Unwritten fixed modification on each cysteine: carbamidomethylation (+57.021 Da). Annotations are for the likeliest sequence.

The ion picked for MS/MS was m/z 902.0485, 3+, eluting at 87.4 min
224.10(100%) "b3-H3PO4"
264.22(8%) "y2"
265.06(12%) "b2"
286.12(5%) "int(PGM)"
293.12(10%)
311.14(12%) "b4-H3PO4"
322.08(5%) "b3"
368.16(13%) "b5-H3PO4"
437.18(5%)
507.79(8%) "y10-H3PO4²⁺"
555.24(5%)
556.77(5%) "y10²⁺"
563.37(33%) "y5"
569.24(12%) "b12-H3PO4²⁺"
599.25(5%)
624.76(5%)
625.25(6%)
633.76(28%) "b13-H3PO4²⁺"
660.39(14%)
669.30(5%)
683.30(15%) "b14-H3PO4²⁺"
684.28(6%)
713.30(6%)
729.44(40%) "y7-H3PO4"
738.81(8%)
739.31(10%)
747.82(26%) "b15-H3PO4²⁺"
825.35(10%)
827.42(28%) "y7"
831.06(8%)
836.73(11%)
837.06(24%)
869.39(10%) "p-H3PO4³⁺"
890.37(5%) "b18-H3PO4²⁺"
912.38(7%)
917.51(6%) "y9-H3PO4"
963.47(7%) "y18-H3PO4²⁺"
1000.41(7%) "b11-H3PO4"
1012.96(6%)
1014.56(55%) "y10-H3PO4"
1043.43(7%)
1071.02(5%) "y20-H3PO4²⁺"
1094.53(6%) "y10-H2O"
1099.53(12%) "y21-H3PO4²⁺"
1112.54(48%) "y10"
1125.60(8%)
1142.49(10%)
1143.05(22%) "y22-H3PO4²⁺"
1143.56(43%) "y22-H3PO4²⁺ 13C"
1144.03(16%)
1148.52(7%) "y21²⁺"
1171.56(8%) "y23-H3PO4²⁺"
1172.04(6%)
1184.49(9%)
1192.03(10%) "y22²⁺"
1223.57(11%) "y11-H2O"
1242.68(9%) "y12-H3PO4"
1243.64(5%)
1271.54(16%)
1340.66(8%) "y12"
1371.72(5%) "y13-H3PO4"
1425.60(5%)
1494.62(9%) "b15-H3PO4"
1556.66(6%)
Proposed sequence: S(+79.97)PGSGSQSSGWHEVEPGMPS(+79.97)PTTLK(+4.03) [98%]
Mods: phosphorylation on S1, phosphorylation on S20 and a SILAC label on K25 | Elemental formula: C108H164[2H]4N30O45P2S | Precursor mass error: +0.4 ppm | Matched intensity: 73% | Taxon: Homo sapiens

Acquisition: Derived from Homo sapiens. Recorded for this sample: strain: Jurkat (CD22BBz CAR clone) co-incubated with NALM6; material: cells; time: 15 min co-incubation; extract: phosphopeptides (TiO2 and Fe-NTA enrichment); fraction: high pH fraction 5. The protease used was trypsin. Instrument used: Q Exactive HF-X. Fragmentation used: HCD.